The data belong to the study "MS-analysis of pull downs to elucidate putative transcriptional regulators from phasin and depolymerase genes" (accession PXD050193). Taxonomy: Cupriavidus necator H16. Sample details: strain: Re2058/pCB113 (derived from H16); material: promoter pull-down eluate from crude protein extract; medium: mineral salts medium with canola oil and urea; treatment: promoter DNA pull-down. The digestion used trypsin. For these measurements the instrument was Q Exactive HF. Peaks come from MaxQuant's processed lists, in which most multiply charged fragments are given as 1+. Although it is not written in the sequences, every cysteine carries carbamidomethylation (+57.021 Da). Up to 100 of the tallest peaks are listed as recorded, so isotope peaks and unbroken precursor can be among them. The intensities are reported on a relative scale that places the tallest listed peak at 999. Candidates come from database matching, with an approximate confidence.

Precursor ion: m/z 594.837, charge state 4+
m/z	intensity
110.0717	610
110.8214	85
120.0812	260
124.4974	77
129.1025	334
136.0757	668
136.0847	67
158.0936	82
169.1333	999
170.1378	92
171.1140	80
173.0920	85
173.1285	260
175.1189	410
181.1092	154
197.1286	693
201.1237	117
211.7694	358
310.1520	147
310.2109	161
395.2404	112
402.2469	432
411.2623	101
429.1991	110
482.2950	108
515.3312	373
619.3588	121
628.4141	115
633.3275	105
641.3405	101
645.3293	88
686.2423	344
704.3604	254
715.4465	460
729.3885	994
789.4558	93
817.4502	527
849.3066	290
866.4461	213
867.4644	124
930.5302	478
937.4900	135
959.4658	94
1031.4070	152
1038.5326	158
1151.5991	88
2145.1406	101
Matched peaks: 110.0717 immonium H, 120.0812 immonium F, 158.0936 y(1)-NH3, 175.1189 y(1), 310.1520 internal-TAH, 310.2109 internal-IVP, 402.2469 y(3), 411.2623 internal-PVLT, 429.1991 internal-LDEA, 482.2950 internal-PVLTA, 619.3588 internal-PVLTAH, 633.3275 b(5), 704.3604 b(6), 729.3885 y(6), 789.4558 a(7), 817.4502 b(7), 866.4461 y(7), 930.5302 b(8), 937.4900 y(8), 1038.5326 y(9)
Proposed peptide: KFLDEALIVPVLTAHPTEVQR
Conf.: very high
Elemental formula: C109H178N28O31; Share of listed intensity explained: 46%; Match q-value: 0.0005; From protein: Phosphoenolpyruvate carboxylase (ppc, Q0K7M4); Observed mass: 2375.319 Da